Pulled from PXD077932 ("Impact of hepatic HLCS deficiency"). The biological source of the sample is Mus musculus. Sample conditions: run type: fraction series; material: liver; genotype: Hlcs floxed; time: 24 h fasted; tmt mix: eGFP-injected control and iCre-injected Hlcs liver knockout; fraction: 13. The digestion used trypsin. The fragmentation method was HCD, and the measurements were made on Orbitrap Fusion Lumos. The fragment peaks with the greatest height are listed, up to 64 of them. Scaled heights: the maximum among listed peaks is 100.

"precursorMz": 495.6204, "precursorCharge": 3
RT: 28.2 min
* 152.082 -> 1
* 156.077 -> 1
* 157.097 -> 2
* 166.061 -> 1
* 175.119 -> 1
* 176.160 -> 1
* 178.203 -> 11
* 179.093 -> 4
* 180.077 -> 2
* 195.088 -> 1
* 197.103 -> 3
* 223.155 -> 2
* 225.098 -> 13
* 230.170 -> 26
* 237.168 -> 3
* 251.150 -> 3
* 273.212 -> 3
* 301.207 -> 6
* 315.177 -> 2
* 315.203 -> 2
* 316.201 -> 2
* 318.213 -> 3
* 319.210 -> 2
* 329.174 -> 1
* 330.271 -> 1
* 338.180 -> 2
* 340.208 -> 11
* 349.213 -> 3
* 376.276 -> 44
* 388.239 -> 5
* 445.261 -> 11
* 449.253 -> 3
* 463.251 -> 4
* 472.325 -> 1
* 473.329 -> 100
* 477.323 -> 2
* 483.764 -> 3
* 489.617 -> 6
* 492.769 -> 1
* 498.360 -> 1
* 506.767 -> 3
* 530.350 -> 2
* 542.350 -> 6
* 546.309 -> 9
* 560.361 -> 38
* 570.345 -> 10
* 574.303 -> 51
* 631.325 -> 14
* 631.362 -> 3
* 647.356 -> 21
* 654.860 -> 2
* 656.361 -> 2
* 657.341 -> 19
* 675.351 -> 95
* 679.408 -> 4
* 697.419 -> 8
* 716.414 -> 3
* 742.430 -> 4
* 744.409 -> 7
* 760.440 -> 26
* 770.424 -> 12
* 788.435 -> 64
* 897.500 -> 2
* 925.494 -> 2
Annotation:
- y1 +K[TMT6plex], 376.276
- y2 +P, 473.329
- y2++, 237.168
- y3 +S, 560.361
- y4 +H, 697.419
- y4++, 349.213
- b1 +[TMT6plex]-A, 301.207
- b2 +S, 388.239
- b3 +G, 445.261
- b4 +E, 574.303
- b5 +T, 675.351
- b6 +L, 788.435
- b7 +H, 925.494
- b7++, 463.251
- b8++ +S, 506.767
- y3-H2O, 542.350
- y4-H2O, 679.408
- y4-H2O++, 340.208
- b5-H2O, 657.341
- b6-H2O, 770.424
- a1, 273.212
- a4, 546.309
- a5, 647.356
- a6, 760.440
- a7, 897.500
- prec-H2O+++, 489.617
- internal HS-CO, 197.103
- internal LH-CO, 223.155
- internal HS, 225.098
- internal LH, 251.150
- internal LHS, 338.180
- intact tag, 230.170
Best candidate: [TMT6plex]-ASGETLHSPK[TMT6plex]
ID confidence: high
Next best: none close
PTMs: a TMT 6/10/11-plex tag on the N-terminus and a TMT 6/10/11-plex tag on K10
Calculated monoisotopic mass: 1483.8400 Da
Cleavages seen: 9 of 9
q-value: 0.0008
Source protein: Alpha-2-HS-glycoprotein (Ahsg, P29699)
Residues: 313-322
Precursor neutral mass: 1483.839 Da
Cleavage: one end was not made by the enzyme
Residues the ladder does not order: none